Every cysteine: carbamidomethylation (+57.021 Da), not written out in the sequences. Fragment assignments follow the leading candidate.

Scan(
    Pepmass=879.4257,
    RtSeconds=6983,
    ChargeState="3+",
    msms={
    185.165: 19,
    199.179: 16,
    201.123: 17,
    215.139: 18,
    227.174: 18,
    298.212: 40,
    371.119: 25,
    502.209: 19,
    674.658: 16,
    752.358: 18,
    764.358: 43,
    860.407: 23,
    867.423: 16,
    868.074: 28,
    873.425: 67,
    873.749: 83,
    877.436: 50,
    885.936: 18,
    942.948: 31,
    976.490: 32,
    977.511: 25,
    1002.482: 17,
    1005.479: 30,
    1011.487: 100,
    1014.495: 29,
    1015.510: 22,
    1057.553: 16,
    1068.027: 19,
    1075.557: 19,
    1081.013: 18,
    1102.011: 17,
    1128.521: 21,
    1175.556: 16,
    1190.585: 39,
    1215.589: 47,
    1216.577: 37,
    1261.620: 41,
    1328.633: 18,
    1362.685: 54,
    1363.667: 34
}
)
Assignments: y17^2+ 1011.49, prec-NH3^3+ 873.75, prec-H2O^3+ 873.43, y7 877.44, y10 1215.59, y6 764.36, y16^2+ 942.95, y8 1014.50, b4-H2O 371.12, y7-NH3 860.41, y18^2+ 1068.03, b5 502.21, b7 752.36, int LI 227.17, y17-H2O^2+ 1002.48, int IS 201.12, int LI-CO 199.18
Peptide call: ESGDLIHDAQELISNHLETVMER
Confidence: 90%
Calculated monoisotopic mass: 2635.2548 Da
Intensity explained: 51%
Backbone bonds with an ion: 7 of 22
Protein's organism: Bacillus atrophaeus
Measured neutral mass: 2635.255 Da

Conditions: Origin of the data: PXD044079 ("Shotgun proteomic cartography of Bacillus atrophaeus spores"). The origin of the sample is Bacillus atrophaeus ATCC 9372. The sample: strain: ATCC 9372; material: spores; extract: SDS-PAGE single band, trypsin digest. Protein cleavage by trypsin. Run on Q Exactive HF.